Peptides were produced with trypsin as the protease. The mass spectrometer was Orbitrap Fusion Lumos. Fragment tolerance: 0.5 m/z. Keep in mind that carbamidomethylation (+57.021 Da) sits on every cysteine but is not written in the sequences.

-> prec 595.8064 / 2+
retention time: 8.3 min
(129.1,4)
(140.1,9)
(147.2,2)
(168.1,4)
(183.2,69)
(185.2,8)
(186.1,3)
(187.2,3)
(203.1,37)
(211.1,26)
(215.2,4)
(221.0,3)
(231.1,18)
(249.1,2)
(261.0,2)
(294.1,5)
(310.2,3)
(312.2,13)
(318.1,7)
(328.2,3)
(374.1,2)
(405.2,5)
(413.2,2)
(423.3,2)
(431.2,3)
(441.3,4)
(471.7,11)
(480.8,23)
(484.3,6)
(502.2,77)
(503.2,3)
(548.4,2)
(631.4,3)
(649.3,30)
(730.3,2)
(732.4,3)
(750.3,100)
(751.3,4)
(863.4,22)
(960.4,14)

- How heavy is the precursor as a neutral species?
  Neutral mass = 2 × (m/z − 1.00728) = 1189.598 Da.

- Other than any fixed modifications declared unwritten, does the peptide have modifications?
  None to report.

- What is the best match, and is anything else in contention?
  TEPITFPSGGGK
Confidence: confident, 99%

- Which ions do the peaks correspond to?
  147.2 = y1, 261.0 = y3, 318.1 = y4, 405.2 = y5, 502.2 = y6, 649.3 = y7, 750.3 = y8, 863.4 = y9, 960.4 = y10, 480.8 = y10²⁺, 231.1 = b2, 328.2 = b3, 441.3 = b4, 129.1 = y1-H2O, 187.2 = y2-NH3, 484.3 = y6-H2O, 631.4 = y7-H2O, 732.4 = y8-H2O, 471.7 = y10-H2O²⁺, 310.2 = b3-H2O, 203.1 = a2, 413.2 = a4, 503.2 = y6+i, 751.3 = y8+i